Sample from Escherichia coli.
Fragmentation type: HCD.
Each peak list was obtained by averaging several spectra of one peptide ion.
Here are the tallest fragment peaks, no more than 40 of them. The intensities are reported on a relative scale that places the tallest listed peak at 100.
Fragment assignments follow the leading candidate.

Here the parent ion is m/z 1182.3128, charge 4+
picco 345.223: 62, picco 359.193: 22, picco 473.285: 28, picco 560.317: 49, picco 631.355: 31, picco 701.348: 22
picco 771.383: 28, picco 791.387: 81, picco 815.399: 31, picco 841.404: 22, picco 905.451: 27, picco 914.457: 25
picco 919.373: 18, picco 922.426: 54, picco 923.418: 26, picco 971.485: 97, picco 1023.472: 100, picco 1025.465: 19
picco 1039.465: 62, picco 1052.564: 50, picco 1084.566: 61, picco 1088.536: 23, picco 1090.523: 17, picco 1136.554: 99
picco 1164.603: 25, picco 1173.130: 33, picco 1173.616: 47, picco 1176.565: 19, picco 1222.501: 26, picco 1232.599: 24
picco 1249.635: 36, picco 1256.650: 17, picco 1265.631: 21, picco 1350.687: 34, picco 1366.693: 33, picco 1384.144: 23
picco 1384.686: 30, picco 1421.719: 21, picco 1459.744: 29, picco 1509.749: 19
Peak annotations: {"y3": 359.193, "y7": 701.348, "y8": 815.399, "y9": 914.457, "y10": 971.485, "y11": 1084.566, "y13": 1256.650, "y15": 1384.686, "b7": 791.387, "y15-H2O": 1366.693}
Putative peptide: LTN(+0.98)FSNLDPDM(+15.99)LNKPFDPNNDYSIPYIWGATAIGVNGDAVDPK
Estimated confidence: speculative, 20%
Other contenders: LTNFSN(+0.98)LDPDM(+15.99)LNKPFDPNNDYSIPYIWGATAIGVNGDAVDPK (speculative, 10%); LTNFSNLDPDM(+15.99)LN(+0.98)KPFDPNNDYSIPYIWGATAIGVNGDAVDPK (speculative, 10%); LTNFSNLDPDM(+15.99)LNKPFDPNN(+0.98)DYSIPYIWGATAIGVNGDAVDPK (speculative, 10%)